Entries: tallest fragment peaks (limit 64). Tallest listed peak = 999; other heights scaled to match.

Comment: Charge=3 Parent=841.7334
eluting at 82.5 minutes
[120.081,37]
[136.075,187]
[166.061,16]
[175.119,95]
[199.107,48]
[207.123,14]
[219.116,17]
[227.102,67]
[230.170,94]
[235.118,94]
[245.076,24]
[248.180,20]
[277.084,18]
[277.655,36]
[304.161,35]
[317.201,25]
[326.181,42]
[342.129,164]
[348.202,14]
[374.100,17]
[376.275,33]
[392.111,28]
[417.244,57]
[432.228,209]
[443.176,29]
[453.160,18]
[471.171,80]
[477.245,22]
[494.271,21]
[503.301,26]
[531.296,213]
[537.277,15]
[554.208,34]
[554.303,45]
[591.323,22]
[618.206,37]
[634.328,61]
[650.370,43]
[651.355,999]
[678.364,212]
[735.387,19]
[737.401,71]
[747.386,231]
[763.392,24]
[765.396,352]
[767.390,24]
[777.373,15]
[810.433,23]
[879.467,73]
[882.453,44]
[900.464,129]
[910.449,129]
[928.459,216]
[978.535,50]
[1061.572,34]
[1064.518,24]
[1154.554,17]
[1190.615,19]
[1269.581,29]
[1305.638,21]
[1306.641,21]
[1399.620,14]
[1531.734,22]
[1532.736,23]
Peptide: (tmt)-SDVFSYPEDEM(ox)VLDPHLER
Reliability: 99%
Competing matches: none close
Modified residues: a TMT 6/10/11-plex tag on the N-terminus and oxidation on M11 | Chemical formula: C108[13C]4H168N25[15N]O38S | Calculated mass: 2522.1838 Da | Error: -2.2 ppm | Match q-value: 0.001 | From protein: Ubiquitin carboxyl-terminal hydrolase (Usp5, Q9VZU7) | Position in protein: 262-280 | Organism: Drosophila melanogaster | Residues the ladder does not order: P7-E8, E10-M11, L13-D14
Peak identities: {"immonium F": 120.081, "immonium Y": 136.075, "y1": 175.119, "PE-28 internal": 199.107, "PH-28 internal": 207.123, "PE internal": 227.102, "tag ion": 230.170, "PH internal": 235.118, "ED internal": 245.076, "EM(ox) internal": 277.084, "y4(2+)": 277.655, "y2": 304.161, "b1": 317.201, "y5(2+)": 326.181, "PED internal": 342.129, "PHL internal": 348.202, "DEM(ox)-18 internal": 374.100, "DEM(ox) internal": 392.111, "y3": 417.244, "b2": 432.228, "PEDE internal": 471.171, "PHLE internal": 477.245, "a3": 503.301, "b3": 531.296, "y4-17": 537.277, "y4": 554.303, "PEDEM(ox) internal": 618.206, "y5-17": 634.328, "a4": 650.370, "y5": 651.355, "b4": 678.364, "a5": 737.401, "b5-18": 747.386, "b5": 765.396, "y7": 879.467, "a6": 900.464, "b6-18": 910.449, "b6": 928.459, "y8": 978.535, "y9-64": 1061.572, "b8": 1154.554, "y10-64": 1190.615, "b9": 1269.581, "y11-64": 1305.638, "y11-64 isotope": 1306.641, "y13-64": 1531.734, "y13-64 isotope": 1532.736}

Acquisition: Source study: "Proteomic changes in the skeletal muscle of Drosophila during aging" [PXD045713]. The origin of the sample is Drosophila melanogaster. Conditions of this sample: run type: fraction series; strain: w1118; material: thorax (skeletal muscle), male; mixed conditions: age 1 week and 8 weeks; fraction: 3. Digested with trypsin. Peptides were fragmented with HCD and the spectra were recorded on Orbitrap Fusion.